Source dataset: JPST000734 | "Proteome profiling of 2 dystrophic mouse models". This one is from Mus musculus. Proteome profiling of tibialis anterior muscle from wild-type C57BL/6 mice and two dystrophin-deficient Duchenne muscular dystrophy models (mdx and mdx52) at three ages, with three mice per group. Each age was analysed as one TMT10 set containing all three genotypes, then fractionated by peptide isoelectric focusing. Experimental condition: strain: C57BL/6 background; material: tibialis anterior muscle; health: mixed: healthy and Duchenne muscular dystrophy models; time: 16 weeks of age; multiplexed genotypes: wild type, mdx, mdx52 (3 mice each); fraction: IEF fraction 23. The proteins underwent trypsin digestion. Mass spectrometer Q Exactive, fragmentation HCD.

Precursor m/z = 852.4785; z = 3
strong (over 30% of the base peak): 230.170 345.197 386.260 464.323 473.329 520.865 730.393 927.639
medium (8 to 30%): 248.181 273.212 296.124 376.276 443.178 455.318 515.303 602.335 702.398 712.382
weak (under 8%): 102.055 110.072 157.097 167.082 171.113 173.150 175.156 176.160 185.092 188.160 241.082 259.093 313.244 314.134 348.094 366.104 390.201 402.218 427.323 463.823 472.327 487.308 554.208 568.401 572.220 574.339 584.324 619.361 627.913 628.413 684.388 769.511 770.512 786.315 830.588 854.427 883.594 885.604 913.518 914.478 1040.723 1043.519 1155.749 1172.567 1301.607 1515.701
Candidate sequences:
* [TMT6plex]-N[Deamidated]GLSQPSEEEVDIPK[TMT6plex]PK[TMT6plex]	very strong
Modifications: a TMT 6/10/11-plex tag on the N-terminus, deamidation on N1, a TMT 6/10/11-plex tag on K15 and a TMT 6/10/11-plex tag on K17
Error: +1.5 ppm
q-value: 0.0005
Matched peaks:
376.28,y1 +K[TMT6plex]
473.33,y2 +P
830.59,y3 +K[TMT6plex]
927.64,y4 +P
464.32,y4(2+)
1040.72,y5 +I
520.87,y5(2+)
1155.75,y6 +D
627.91,y7(2+) +V
913.52,y12(2+)
345.20,b1 +[TMT6plex]-N[Deamidated]
402.22,b2 +G
515.30,b3 +L
602.34,b4 +S
730.39,b5 +Q
914.48,b7 +PS
1043.52,b8 +E
1172.57,b9 +E
1301.61,b10 +E
1515.70,b12 +VD
455.32,y2-H2O
584.32,b4-H2O
712.38,b5-H2O
487.31,a3
574.34,a4
702.40,a5
157.10,int PS-CO
167.08,int PS-H2O
171.11,int GL
185.09,int PS
241.08,int EE-H2O
259.09,int EE
296.12,int PSE-H2O
314.13,int PSE
443.18,int PSEE
568.40,int IPK[TMT6plex]
572.22,int PSEEE
102.06,imm(E)
230.17,whole tag
628.41,y7(2+)+i